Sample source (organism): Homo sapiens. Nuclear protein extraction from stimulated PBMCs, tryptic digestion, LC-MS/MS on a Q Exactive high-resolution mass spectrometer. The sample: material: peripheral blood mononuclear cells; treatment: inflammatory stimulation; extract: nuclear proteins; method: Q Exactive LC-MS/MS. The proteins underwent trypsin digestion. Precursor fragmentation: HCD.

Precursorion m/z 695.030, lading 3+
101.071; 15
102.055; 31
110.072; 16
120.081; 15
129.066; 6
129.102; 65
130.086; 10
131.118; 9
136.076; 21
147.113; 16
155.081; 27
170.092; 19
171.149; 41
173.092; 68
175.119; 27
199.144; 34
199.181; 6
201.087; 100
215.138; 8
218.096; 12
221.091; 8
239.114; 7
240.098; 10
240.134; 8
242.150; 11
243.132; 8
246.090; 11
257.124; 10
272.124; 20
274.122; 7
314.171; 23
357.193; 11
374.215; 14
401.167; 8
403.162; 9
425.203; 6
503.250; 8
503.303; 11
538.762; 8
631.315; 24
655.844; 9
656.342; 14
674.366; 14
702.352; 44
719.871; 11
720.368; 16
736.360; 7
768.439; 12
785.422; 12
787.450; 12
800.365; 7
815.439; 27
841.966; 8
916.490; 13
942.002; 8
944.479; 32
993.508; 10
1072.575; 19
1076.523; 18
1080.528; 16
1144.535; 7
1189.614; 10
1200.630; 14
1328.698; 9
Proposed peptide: AEAELLQQQKELAQEQAR
P(correct): 99%
Alternative assignments: none found
PTMs: none
Molecular formula: C87H147N27O32
Calculated monoisotopic mass: 2082.0705 Da
Taxon: Homo sapiens
Precursor neutral mass: 2082.068 Da
Residues whose order the peaks leave open: A1-E2, L6-Q7, Q14-E15, Q16-A17
Identified fragments: 101.071 = Imm-Q; 102.055 = Imm-E; 173.092 = a2; 175.119 = y1; 201.087 = b2; 215.138 = EL-CO internal; 242.150 = LQ internal; 243.132 = EL internal; 257.124 = QQ internal; 272.124 = b3; 314.171 = AEL internal; 374.215 = y3; 401.167 = b4; 631.315 = y5; 655.844 = y11-H2O(2+); 656.342 = y11-NH3(2+); 702.352 = y6; 719.871 = y12-H2O(2+); 720.368 = y12-NH3(2+); 785.422 = y13(2+); 815.439 = y7; 841.966 = y14(2+); 942.002 = y16(2+); 944.479 = y8; 993.508 = b9-H2O; 1072.575 = y9; 1200.630 = y10; 1328.698 = y11